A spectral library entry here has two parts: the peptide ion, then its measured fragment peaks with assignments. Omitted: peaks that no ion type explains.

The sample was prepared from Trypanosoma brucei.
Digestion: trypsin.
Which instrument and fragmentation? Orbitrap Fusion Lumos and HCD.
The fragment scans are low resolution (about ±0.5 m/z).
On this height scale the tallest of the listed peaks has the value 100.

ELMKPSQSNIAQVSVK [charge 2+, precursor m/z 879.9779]
> 147.13, int 21 [y1]
> 215.21, int 24 [a2]
> 225.12, int 9 [b2-H2O]
> 243.16, int 48 [b2]
> 246.19, int 13 [y2]
> 333.20, int 25 [y3]
> 374.22, int 11 [b3]
> 451.29, int 10 [b8^2]
> 560.36, int 36 [y5]
> 561.33, int 14 [y5 iso1]
> 631.43, int 16 [y6]
> 693.61, int 21 [y13^2]
> 815.43, int 13 [y15^2]
> 945.63, int 11 [y9]
> 1239.70, int 9 [y12-H2O]
> 1240.75, int 9 [y12-H2O iso1]
> 1257.80, int 100 [y12]
> 1258.74, int 52 [y12 iso1]
> 1385.84, int 9 [y13]
Confidence: 99%

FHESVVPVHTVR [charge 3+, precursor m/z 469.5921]
> 158.16, int 14 [y1-NH3]
> 175.19, int 41 [y1]
> 256.91, int 69 [y4^2]
> 267.17, int 20 [b2-H2O]
> 274.25, int 11 [y2]
> 285.24, int 69 [b2]
> 354.90, int 33 [y6^2]
> 375.29, int 36 [y3]
> 376.26, int 9 [y3 iso1]
> 414.27, int 22 [b3]
> 483.29, int 14 [b4-H2O]
> 494.31, int 9 [y4-H2O]
> 495.28, int 14 [y4-NH3]
> 501.25, int 14 [b4]
> 512.35, int 73 [y4]
> 513.31, int 20 [y4 iso1]
> 582.34, int 22 [b5-H2O]
> 600.31, int 18 [b5]
> 611.44, int 26 [y5]
> 612.42, int 9 [y5 iso1]
> 699.41, int 16 [b6]
> 708.51, int 100 [y6]
> 709.48, int 36 [y6 iso1]
> 807.54, int 10 [y7]
Confidence: 99%